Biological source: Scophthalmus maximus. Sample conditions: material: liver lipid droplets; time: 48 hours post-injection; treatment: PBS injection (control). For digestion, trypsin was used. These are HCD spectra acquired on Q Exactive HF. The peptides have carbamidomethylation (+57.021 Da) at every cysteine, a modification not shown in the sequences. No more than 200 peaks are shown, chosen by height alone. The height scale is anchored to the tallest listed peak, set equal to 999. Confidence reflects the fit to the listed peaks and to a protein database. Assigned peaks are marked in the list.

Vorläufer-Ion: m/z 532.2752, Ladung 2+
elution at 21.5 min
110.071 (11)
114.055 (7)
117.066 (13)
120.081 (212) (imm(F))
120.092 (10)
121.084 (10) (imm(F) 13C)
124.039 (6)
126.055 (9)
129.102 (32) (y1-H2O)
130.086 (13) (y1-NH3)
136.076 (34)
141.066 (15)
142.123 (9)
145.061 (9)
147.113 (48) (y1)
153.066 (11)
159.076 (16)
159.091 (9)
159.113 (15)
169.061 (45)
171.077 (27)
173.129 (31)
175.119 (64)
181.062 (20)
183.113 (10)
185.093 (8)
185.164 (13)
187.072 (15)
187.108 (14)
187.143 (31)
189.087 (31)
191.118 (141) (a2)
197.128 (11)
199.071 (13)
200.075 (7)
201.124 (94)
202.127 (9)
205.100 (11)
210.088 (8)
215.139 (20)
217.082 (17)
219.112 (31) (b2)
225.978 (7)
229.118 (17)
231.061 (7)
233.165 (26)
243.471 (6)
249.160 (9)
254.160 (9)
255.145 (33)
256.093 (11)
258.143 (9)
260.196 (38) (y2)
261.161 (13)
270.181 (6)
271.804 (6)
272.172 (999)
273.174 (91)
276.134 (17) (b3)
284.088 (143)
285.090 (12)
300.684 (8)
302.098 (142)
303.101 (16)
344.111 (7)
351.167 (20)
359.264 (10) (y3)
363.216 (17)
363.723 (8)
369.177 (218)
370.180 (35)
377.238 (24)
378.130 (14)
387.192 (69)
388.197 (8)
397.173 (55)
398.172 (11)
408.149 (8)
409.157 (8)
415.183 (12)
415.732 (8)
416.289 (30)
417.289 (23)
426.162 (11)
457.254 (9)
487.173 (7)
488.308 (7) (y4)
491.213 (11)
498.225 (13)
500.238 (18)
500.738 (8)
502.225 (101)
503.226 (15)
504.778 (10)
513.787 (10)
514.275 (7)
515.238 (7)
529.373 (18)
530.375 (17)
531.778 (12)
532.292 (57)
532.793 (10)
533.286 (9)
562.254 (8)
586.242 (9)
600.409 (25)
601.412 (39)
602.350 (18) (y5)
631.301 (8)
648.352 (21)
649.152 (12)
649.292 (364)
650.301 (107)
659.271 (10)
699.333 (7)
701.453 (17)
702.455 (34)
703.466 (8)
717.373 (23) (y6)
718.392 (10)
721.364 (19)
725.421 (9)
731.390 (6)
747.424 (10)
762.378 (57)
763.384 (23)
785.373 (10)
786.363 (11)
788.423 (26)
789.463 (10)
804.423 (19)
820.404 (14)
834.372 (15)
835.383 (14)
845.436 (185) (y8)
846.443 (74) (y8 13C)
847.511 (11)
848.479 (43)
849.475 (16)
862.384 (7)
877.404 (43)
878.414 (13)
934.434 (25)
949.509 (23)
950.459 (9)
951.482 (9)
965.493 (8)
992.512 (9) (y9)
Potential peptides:
* AFGADNEVLK | likely, 80%
Measured neutral mass: 1062.536 Da